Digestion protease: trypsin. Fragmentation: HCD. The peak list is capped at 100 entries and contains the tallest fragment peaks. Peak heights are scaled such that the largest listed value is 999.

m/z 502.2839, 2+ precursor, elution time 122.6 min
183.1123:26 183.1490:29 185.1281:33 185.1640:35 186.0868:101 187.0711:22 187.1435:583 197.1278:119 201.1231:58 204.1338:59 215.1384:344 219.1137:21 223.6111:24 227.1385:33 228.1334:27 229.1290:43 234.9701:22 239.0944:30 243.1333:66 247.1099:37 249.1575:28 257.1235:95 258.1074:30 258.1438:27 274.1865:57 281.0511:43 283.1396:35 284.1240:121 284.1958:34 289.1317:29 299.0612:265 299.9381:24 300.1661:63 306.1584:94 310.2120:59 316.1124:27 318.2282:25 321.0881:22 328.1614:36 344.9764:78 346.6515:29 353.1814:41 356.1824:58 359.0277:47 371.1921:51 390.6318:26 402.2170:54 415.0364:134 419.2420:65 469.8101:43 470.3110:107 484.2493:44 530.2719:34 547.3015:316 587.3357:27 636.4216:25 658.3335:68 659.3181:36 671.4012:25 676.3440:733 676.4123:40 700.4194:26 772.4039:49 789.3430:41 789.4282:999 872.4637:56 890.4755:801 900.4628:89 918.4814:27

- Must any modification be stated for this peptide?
  No modifications to list.

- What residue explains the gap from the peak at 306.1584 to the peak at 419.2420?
  Measured gap 113.0836 versus residue mass 113.0841: a match to leucine or isoleucine (L/I).

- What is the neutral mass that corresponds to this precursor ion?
  Mass (neutral) 1002.553 Da, computed as (m/z − 1.00728) × 2.

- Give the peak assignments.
  - y2 +MR, 306.1584
- y3 +L, 419.2420
- y4 +Q, 547.3015
- y5 +E, 676.3440
- y6 +I, 789.4282
- y7 +T, 890.4755
- b2 +IT, 215.1384
- y2-NH3, 289.1317
- y3-NH3, 402.2170
- y4-NH3, 530.2719
- y5-H2O, 658.3335
- y5-NH3, 659.3181
- y6-NH3, 772.4039
- y7-H2O, 872.4637
- b2-H2O, 197.1278
- b3-H2O, 310.2120
- a2, 187.1435
- internal IE, 243.1333
- internal EQ, 258.1074
- internal IEQ-H2O, 353.1814
- internal IEQ, 371.1921

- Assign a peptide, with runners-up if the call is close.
  ITIEQLMR
Chance of being right: 0.99
Runners-up: none

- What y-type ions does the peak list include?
  y2, y3, y4, y5, y6 and y7.

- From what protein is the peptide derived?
  D-alanyl-D-alanine carboxypeptidease, putative (CT0324, Q8KFK2), residues 130 to 137.

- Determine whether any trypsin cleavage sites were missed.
  Missed sites: 0.

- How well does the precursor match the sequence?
  We calculate m/z 502.2839, so the error is 0.0 ppm.